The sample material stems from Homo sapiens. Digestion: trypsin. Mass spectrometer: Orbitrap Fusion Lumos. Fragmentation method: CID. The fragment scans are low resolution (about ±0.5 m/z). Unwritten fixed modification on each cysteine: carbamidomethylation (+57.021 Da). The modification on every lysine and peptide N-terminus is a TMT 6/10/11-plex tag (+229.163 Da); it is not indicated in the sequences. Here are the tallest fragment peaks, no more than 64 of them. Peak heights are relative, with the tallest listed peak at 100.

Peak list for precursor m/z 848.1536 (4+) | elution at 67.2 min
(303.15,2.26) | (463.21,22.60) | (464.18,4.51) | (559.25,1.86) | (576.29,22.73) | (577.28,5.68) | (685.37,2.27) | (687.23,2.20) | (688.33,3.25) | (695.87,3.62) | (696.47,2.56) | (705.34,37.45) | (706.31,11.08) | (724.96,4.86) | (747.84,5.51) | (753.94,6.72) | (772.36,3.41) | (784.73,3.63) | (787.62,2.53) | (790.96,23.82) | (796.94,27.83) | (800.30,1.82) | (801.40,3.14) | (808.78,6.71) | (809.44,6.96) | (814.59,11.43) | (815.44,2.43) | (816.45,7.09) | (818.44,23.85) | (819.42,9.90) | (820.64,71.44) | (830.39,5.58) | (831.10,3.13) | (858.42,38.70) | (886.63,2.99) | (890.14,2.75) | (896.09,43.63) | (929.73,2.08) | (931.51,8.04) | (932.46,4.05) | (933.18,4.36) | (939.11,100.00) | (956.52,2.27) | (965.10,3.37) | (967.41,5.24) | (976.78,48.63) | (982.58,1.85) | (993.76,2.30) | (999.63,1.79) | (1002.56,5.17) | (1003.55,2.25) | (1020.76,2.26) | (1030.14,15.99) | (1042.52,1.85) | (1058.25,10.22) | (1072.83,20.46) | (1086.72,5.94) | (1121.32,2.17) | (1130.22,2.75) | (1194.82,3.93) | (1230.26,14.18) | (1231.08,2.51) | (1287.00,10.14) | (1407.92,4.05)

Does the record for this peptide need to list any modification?
No.

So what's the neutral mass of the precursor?
M = (m/z − 1.00728) × 4 = 3388.585 Da.

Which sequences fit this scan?
SHAELEGNGEHPEAPGSGEGSEALLEICQR - very strong, 99%

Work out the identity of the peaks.
b26(3+) = 939.11, b23(3+) = 820.64, b27(3+) = 976.78, b25(3+) = 896.09, b24(3+) = 858.42, y5 = 705.34, b22(3+) = 796.94, y6 = 818.44, y4 = 576.29, y3 = 463.21, b29(3+) = 1072.83, b28(3+) = 1030.14, b23(2+) = 1230.26, y5 13C = 706.31, b19(2+) = 1058.25, b24(2+) = 1287.00, y6 13C = 819.42, y7 = 931.51, b20(2+) = 1086.72, y4 13C = 577.28, y8 = 1002.56, y3 13C = 464.18, y7 13C = 932.46, b11(2+) = 695.87, b17(2+) = 965.10, y5-17 = 688.33, y6-17 = 801.40, b21(2+) = 1130.22, y2 = 303.15, y8 13C = 1003.55

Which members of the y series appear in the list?
y2, y3, y4, y5, y6, y7 and y8.

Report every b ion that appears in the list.
b11, b17, b19, b20, b21, b22, b23, b24, b25, b26, b27, b28 and b29.

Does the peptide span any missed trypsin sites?
None.

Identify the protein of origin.
DNA polymerase subunit gamma-2 (POLG2, Q9UHN1), residues 46 to 75.